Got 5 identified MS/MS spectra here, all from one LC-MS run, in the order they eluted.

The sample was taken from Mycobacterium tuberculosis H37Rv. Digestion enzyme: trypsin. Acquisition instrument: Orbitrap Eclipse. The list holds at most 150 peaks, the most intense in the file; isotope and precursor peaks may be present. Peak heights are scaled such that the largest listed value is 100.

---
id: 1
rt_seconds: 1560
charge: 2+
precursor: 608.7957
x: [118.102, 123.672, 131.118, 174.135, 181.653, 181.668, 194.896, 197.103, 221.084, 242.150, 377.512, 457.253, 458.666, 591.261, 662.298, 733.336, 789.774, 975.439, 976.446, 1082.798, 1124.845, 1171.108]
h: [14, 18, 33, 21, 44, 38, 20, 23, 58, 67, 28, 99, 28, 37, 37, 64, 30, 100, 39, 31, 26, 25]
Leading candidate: IQNQAADDDVK - 0.90
Molecular formula: C49H81N15O21 | Share of listed intensity explained: 39% | Bonds covered: 4 of 10 | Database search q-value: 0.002
Annotated peaks:
| m/z | ion |
|---|---|
| 242.150 | b2+ |
| 591.261 | y5+ |
| 662.298 | y6+ |
| 733.336 | y7+ |
| 975.439 | y9+ |
| 976.446 | y9+ iso1 |

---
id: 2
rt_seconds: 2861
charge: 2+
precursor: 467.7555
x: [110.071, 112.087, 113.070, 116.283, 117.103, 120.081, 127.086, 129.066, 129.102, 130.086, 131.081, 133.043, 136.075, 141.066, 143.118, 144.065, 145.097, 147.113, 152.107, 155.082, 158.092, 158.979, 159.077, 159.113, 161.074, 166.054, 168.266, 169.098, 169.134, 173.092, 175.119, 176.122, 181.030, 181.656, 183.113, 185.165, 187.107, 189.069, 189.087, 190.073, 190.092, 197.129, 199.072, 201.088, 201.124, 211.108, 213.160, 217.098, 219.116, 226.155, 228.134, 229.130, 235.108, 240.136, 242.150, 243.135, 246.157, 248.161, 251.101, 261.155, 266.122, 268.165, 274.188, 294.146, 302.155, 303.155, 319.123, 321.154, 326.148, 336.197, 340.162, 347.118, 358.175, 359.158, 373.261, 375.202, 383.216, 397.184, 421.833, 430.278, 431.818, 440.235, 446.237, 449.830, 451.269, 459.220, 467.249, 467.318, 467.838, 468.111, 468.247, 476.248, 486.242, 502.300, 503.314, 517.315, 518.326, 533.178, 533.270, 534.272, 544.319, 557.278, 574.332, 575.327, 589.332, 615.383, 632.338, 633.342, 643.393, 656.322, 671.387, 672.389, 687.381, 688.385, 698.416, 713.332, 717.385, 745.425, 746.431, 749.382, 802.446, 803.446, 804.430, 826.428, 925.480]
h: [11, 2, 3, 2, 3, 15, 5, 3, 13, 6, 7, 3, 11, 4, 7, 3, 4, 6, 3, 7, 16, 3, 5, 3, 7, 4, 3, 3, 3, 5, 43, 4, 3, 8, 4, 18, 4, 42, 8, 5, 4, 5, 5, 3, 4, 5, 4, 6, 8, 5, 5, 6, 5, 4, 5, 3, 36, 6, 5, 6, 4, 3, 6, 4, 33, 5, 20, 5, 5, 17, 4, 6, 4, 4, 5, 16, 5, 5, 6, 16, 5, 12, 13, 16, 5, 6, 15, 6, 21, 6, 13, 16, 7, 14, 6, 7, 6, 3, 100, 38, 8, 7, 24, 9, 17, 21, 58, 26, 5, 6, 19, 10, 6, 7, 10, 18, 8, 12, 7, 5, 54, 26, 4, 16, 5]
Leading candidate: ATM(ox)LEVVR - 0.90
Molecular formula: C39H71N11O13S | Share of listed intensity explained: 10% | Bonds covered: 6 of 7 | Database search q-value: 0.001
Annotated peaks:
| m/z | ion |
|---|---|
| 112.087 | Imm-R-NH3 |
| 145.097 | a2+ |
| 155.082 | b2-H2O+ |
| 158.092 | y1-NH3+ |
| 173.092 | b2+ |
| 175.119 | y1+ |
| 176.122 | y1+ iso1 |
| 274.188 | y2+ |
| 373.261 | y3+ |
| 502.300 | y4+ |
| 615.383 | y5+ |
| 698.416 | y6-CH4SO+ |

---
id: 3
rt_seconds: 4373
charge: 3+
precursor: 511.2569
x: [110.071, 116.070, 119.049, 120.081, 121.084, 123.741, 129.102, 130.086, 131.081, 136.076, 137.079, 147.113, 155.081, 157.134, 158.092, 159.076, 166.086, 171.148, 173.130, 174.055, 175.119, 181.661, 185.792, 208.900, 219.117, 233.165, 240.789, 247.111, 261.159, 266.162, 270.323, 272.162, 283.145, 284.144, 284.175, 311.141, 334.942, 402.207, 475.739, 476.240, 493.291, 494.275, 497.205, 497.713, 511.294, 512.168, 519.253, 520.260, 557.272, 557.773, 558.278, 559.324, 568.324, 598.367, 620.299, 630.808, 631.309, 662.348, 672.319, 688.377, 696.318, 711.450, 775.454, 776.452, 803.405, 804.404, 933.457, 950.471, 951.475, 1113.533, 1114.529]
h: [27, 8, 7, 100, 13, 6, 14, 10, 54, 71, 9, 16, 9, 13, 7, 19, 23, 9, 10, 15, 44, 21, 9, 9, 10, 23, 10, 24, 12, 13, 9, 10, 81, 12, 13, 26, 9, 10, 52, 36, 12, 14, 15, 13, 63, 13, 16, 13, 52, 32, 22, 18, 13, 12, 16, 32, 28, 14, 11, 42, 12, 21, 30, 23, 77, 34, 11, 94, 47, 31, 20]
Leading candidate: SAIFYFDEQQKR - 0.99
Molecular formula: C70H102N18O21 | Share of listed intensity explained: 63% | Bonds covered: 7 of 11 | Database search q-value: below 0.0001
Annotated peaks:
| m/z | ion |
|---|---|
| 120.081 | Imm-F |
| 121.084 | Imm-F iso1 |
| 131.081 | a2+ |
| 136.076 | Imm-Y |
| 137.079 | Imm-Y iso1 |
| 158.092 | y1-NH3+ |
| 159.076 | b2+ |
| 175.119 | y1+ |
| 233.165 | int(IF-CO) |
| 261.159 | int(IF) |
| 272.162 | b3+ |
| 283.145 | int(FY-CO) |
| 311.141 | int(FY) |
| 402.207 | y6++ |
| 475.739 | y7++ |
| 476.240 | y7++ iso1 |
| 557.272 | y8++ |
| 557.773 | y8++ iso1 |
| 558.278 | y8++ iso2 |
| 630.808 | y9++ |
| 631.309 | y9++ iso1 |
| 688.377 | y5+ |
| 803.405 | y6+ |
| 804.404 | y6+ iso1 |
| 933.457 | y7-NH3+ |
| 950.471 | y7+ |
| 951.475 | y7+ iso1 |
| 1113.533 | y8+ |
| 1114.529 | y8+ iso1 |

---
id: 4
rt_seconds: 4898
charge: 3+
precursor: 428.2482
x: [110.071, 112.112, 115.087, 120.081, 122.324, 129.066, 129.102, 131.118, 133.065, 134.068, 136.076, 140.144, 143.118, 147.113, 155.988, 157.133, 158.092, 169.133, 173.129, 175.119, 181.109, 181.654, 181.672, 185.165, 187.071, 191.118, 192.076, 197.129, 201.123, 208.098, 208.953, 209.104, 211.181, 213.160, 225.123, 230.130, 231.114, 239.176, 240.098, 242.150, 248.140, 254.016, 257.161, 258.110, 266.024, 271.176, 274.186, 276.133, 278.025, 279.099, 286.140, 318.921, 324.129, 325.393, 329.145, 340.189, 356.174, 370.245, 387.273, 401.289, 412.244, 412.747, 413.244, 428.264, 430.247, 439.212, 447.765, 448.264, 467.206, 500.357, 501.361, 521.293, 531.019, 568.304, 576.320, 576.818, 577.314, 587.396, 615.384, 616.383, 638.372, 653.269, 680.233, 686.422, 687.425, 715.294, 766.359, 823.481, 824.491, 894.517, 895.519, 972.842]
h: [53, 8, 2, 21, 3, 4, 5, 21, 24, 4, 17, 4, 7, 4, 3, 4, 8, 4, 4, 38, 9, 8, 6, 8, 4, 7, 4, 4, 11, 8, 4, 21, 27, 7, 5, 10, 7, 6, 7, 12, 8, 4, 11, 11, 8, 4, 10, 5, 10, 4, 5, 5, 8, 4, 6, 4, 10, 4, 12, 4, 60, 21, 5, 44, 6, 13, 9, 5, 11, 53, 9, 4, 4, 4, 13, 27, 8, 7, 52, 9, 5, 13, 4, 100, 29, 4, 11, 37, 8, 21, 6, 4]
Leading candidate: LQFAHADLLVR - 0.99
Molecular formula: C59H95N17O15 | Share of listed intensity explained: 64% | Bonds covered: 9 of 10 | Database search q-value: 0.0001
Annotated peaks:
| m/z | ion |
|---|---|
| 110.071 | Imm-H |
| 120.081 | Imm-F |
| 158.092 | y1-NH3+ |
| 175.119 | y1+ |
| 181.109 | int(AH-CO) |
| 185.165 | int(LV-CO) |
| 187.071 | int(AD) |
| 209.104 | int(AH) |
| 213.160 | int(LV) |
| 225.123 | b2-NH3+ |
| 242.150 | b2+ |
| 248.140 | int(QF-CO) |
| 257.161 | y2-NH3+ |
| 274.186 | y2+ |
| 276.133 | int(QF) |
| 324.129 | int(HAD) |
| 356.174 | int(FAH) |
| 370.245 | y3-NH3+ |
| 387.273 | y3+ |
| 412.244 | y7++ |
| 412.747 | y7++ iso1 |
| 413.244 | y7++ iso2 |
| 447.765 | y8++ |
| 448.264 | y8++ iso1 |
| 500.357 | y4+ |
| 501.361 | y4+ iso1 |
| 521.293 | y9++ |
| 576.320 | y10-H2O++ |
| 576.818 | y10-NH3++ |
| 577.314 | y10-NH3++ iso1 |
| 615.384 | y5+ |
| 616.383 | y5+ iso1 |
| 686.422 | y6+ |
| 687.425 | y6+ iso1 |
| 766.359 | b7-NH3+ |
| 823.481 | y7+ |
| 824.491 | y7+ iso1 |
| 894.517 | y8+ |
| 895.519 | y8+ iso1 |

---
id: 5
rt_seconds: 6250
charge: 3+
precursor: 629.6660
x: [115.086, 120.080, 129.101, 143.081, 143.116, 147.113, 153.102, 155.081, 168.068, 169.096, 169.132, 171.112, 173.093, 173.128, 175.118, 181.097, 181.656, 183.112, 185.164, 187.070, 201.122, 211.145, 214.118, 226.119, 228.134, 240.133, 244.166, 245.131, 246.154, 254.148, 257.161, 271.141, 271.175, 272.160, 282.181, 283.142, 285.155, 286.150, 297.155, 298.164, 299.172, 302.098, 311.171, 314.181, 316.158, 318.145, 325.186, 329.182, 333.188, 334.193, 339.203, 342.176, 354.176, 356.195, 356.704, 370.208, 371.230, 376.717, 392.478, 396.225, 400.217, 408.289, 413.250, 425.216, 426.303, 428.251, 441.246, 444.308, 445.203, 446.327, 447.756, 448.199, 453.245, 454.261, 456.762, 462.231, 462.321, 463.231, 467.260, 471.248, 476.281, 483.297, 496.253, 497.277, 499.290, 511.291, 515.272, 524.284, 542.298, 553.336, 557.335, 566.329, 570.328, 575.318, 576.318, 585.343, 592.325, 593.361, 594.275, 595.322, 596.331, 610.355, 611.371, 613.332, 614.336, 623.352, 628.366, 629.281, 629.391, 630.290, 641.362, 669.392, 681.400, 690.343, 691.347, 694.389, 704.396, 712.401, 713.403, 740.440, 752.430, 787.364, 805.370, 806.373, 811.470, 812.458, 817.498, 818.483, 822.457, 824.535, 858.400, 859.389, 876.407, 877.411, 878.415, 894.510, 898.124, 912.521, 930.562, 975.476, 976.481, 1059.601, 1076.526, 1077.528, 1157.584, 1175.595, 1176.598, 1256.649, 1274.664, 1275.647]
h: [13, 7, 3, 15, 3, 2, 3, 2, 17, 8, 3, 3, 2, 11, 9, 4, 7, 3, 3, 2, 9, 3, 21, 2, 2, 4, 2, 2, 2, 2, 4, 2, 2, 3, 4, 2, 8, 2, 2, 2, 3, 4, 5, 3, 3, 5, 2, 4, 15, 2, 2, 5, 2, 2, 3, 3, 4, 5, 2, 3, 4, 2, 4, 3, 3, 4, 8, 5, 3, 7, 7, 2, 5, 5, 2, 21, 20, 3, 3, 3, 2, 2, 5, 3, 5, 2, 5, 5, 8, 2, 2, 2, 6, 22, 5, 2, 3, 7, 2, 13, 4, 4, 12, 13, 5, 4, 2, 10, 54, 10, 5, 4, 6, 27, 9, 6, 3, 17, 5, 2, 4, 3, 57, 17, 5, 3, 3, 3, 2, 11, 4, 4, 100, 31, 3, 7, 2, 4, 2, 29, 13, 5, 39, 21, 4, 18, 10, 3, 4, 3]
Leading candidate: AAAAGVTAVVTVADDLESAR - 0.99
Molecular formula: C79H135N23O30 | Share of listed intensity explained: 64% | Bonds covered: 18 of 19 | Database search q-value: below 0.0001
Annotated peaks:
| m/z | ion |
|---|---|
| 115.086 | a2+ |
| 143.081 | b2+ |
| 143.116 | int(AV-CO) |
| 155.081 | int(TA-H2O) |
| 171.112 | int(AV) |
| 173.093 | int(TA) |
| 173.128 | int(VT-CO) |
| 175.118 | y1+ |
| 183.112 | int(VT-H2O) |
| 187.070 | int(AD) |
| 201.122 | int(VT) |
| 214.118 | b3+ |
| 228.134 | int(AGV) |
| 246.154 | y2+ |
| 254.148 | int(VTA-H2O) |
| 257.161 | a4+ |
| 271.141 | int(AAAG) |
| 272.160 | int(VTA) |
| 285.155 | b4+ |
| 299.172 | int(AAGV) |
| 302.098 | int(ADD) |
| 314.181 | a5+ |
| 316.158 | y3-NH3+ |
| 329.182 | int(AGVT) |
| 333.188 | y3+ |
| 334.193 | y3+ iso1 |
| 342.176 | b5+ |
| 371.230 | int(VTAV) |
| 413.250 | a6+ |
| 441.246 | b6+ |
| 445.203 | y4-NH3+ |
| 462.231 | y4+ |
| 463.231 | y4+ iso1 |
| 524.284 | b7-H2O+ |
| 542.298 | b7+ |
| 575.318 | y5+ |
| 576.318 | y5+ iso1 |
| 595.322 | b8-H2O+ |
| 613.332 | b8+ |
| 614.336 | b8+ iso1 |
| 690.343 | y6+ |
| 691.347 | y6+ iso1 |
| 694.389 | b9-H2O+ |
| 712.401 | b9+ |
| 713.403 | b9+ iso1 |
| 787.364 | y7-H2O+ |
| 805.370 | y7+ |
| 806.373 | y7+ iso1 |
| 811.470 | b10+ |
| 858.400 | y8-H2O+ |
| 859.389 | y8-NH3+ |
| 876.407 | y8+ |
| 877.411 | y8+ iso1 |
| 878.415 | y8+ iso2 |
| 894.510 | b11-H2O+ |
| 912.521 | b11+ |
| 975.476 | y9+ |
| 976.481 | y9+ iso1 |
| 1076.526 | y10+ |
| 1077.528 | y10+ iso1 |
| 1157.584 | y11-H2O+ |
| 1175.595 | y11+ |
| 1176.598 | y11+ iso1 |
| 1256.649 | y12-H2O+ |
| 1274.664 | y12+ |